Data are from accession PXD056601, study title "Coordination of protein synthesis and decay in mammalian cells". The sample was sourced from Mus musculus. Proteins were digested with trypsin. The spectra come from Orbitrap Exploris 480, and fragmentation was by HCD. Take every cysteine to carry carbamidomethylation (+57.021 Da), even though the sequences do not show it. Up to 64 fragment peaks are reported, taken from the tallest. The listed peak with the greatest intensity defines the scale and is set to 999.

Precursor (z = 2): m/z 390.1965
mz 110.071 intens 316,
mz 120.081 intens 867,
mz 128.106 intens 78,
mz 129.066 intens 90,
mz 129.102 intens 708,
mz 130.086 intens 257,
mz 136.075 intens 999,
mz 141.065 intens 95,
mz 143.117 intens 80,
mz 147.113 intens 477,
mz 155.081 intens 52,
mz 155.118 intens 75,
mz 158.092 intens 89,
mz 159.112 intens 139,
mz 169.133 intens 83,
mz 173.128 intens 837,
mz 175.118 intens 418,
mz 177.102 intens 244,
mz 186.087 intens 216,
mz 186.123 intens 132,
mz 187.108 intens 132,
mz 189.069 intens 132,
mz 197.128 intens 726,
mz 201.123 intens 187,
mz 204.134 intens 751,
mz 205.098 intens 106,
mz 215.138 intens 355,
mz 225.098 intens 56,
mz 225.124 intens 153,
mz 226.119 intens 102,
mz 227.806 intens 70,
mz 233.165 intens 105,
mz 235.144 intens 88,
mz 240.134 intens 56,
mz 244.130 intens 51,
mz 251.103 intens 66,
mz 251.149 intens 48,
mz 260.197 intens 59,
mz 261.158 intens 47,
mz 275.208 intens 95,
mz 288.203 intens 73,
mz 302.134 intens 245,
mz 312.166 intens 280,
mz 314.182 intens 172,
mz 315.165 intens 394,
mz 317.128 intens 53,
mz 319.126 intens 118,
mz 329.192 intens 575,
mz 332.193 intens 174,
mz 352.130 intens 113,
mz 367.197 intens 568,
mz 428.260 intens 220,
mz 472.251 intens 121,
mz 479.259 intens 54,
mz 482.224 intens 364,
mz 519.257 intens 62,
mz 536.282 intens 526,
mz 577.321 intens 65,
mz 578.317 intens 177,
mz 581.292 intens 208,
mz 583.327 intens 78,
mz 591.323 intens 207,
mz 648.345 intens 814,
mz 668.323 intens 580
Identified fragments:
136.075,imm Y
158.092,y1-NH3
175.118,y1
189.069,b2
312.166,y3-NH3
329.192,y3
352.130,b3
428.260,y4
591.323,y5
648.345,y6
Peptide matches:
#1 MGYVPGR (99%)
Modifications: none
Chemical formula: C34H54N10O9S
Theoretical neutral mass: 778.3796 Da
Precursor mass error: -1.5 ppm
Backbone bonds with an ion: 5 of 6
Protein: Tuftelin-interacting protein 11 (Tfip11, Q9ERA6)
Protein's organism: Mus musculus
Precursor neutral mass: 778.378 Da
Stretches of unproven order: P5-G6